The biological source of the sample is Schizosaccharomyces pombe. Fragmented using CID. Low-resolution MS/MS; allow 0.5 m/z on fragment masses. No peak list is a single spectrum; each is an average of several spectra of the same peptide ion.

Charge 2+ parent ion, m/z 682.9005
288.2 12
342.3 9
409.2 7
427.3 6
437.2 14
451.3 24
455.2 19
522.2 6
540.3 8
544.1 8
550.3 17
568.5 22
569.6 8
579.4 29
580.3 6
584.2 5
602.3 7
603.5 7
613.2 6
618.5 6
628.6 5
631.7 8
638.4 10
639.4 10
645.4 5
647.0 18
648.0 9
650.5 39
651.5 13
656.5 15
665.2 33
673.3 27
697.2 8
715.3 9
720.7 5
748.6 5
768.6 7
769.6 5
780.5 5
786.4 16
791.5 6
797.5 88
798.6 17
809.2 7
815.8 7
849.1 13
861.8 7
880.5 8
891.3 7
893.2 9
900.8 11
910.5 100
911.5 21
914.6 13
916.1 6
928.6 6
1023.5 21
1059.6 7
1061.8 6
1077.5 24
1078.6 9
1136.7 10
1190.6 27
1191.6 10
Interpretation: EVLIIFAQYLR (prob. 99%)
Modifications: none
Matched intensity: 66%
Organism: Schizosaccharomyces pombe
Identified fragments:
  288.2 y2+
  342.3 b3+
  427.3 a4+
  437.2 b4-H2O+
  451.3 y3+
  455.2 b4+
  550.3 b5-H2O+
  568.5 b5+
  569.6 b5+ iso1
  579.4 y4+
  580.3 y4+ iso1
  618.5 y10++
  650.5 y5+
  651.5 y5+ iso1
  715.3 b6+
  768.6 b7-H2O+
  780.5 y6-NH3+
  786.4 b7+
  797.5 y6+
  798.6 y6+ iso1
  910.5 y7+
  911.5 y7+ iso1
  914.6 b8+
  1023.5 y8+
  1059.6 b9-H2O+
  1077.5 b9+
  1078.6 b9+ iso1
  1136.7 y9+
  1190.6 b10+
  1191.6 b10+ iso1